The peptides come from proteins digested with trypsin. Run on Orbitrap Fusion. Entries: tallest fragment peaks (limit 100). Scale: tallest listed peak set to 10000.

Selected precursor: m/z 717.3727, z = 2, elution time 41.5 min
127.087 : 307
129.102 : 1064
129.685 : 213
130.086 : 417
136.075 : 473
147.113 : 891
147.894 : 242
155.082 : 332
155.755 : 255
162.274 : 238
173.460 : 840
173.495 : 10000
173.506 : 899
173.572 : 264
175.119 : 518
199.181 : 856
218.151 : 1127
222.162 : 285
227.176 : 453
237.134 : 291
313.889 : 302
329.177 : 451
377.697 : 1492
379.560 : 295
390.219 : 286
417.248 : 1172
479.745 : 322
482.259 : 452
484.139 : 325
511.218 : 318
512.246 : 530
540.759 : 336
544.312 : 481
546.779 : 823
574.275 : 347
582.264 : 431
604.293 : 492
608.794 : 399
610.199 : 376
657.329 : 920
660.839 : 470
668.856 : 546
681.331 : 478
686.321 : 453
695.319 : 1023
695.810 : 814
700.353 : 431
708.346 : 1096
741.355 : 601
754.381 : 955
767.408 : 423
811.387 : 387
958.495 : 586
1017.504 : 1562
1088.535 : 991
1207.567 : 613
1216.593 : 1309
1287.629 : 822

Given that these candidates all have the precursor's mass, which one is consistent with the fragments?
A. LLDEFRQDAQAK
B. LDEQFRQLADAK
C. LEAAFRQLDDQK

Best fit: A

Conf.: high, 99%
Identified fragments:
mz,ion
1017.504,b8
1216.593,b10
417.248,y4
218.151,y2
129.102,y1-H2O
1088.535,b9
147.113,y1
199.181,a2
546.779,y9^2
1287.629,b11
1207.567,y10
604.293,y10^2
660.839,y11^2
227.176,b2
482.259,y8^2
329.177,y3-NH3
130.086,y1-NH3
608.794,b10^2